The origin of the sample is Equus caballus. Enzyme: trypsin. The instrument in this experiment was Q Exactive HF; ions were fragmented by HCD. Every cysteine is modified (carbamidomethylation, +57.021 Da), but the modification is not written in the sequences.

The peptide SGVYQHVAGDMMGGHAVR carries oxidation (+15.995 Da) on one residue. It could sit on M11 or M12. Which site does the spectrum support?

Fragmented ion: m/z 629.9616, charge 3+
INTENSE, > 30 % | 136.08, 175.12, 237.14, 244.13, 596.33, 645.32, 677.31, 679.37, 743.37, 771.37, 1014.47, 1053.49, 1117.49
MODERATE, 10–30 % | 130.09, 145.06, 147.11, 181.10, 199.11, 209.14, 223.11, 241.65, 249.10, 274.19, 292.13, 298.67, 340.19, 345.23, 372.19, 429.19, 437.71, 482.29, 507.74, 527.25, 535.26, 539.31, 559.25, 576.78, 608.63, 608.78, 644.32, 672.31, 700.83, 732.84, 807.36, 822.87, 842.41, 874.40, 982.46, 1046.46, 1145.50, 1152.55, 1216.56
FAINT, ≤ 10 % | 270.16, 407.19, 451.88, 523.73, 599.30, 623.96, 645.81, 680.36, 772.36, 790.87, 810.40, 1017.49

The position is M12, as in SGVYQHVAGDMM(+15.99)GGHAVR. Take y(7)^2 at 372.19, y(7) at 743.37 and b(11) at 1145.50: this evidence fits M12 and not M11.

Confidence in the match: 98%
Explained peaks: 136.08 (imm(Y)); 145.06 (b(2)); 175.12 (y(1)); 209.14 (int(HV-28)); 237.14 (int(HV)); 241.65 (y(4)^2); 244.13 (b(3)); 270.16 (y(5)^2); 274.19 (y(2)); 292.13 (int(YQ)); 298.67 (y(6)^2); 340.19 (y(7)-64^2); 345.23 (y(3)); 372.19 (y(7)^2); 407.19 (b(4)); 429.19 (y(8)-17^2); 437.71 (y(8)^2); 482.29 (y(4)); 507.74 (b(10)^2); 523.73 (y(10)^2); 527.25 (y(11)-64^2); 535.26 (b(5)); 539.31 (y(5)); 559.25 (y(11)^2); 576.78 (y(12)-64^2); 596.33 (y(6)); 608.63 (precursor-64^3); 608.78 (y(12)^2); 623.96 (precursor-18^3); 644.32 (a(6)); 645.32 (y(13)-64^2); 672.31 (b(6)); 677.31 (y(13)^2); 679.37 (y(7)-64); 732.84 (y(14)-17^2); 743.37 (y(7)); 771.37 (b(7)); 822.87 (y(15)^2); 842.41 (b(8)); 874.40 (y(8)); 982.46 (y(10)-64); 1014.47 (b(10)); 1046.46 (y(10)); 1053.49 (y(11)-64); 1117.49 (y(11)); 1145.50 (b(11)); 1216.56 (y(12))